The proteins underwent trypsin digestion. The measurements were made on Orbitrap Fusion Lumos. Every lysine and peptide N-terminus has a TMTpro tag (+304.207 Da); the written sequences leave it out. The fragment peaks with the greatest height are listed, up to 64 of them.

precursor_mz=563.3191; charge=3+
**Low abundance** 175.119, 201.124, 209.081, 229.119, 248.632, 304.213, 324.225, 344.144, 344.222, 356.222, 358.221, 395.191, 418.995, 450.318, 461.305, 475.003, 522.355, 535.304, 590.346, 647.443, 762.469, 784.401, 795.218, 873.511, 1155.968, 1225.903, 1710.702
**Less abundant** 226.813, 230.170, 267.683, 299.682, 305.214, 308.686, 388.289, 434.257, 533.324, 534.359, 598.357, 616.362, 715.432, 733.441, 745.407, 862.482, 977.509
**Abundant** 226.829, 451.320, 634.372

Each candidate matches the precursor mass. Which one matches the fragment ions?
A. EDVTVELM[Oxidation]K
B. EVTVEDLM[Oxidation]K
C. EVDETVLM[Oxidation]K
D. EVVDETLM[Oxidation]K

Pick B, EVTVEDLM[Oxidation]K.

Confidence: almost certain
Fragment annotation:
201.124,int VT
229.119,int VE
267.683,y2-CH4SO(2+)
299.682,y2(2+)
305.214,tag ion
324.225,y3-CH4SO(2+)
344.144,int VED
356.222,y3(2+)
434.257,b1
451.320,y1
533.324,b2
534.359,y2-CH4SO
598.357,y2
616.362,b3-H2O
634.372,b3
647.443,y3-CH4SO
715.432,b4-H2O
733.441,b4
762.469,y4-CH4SO
862.482,b5
977.509,b6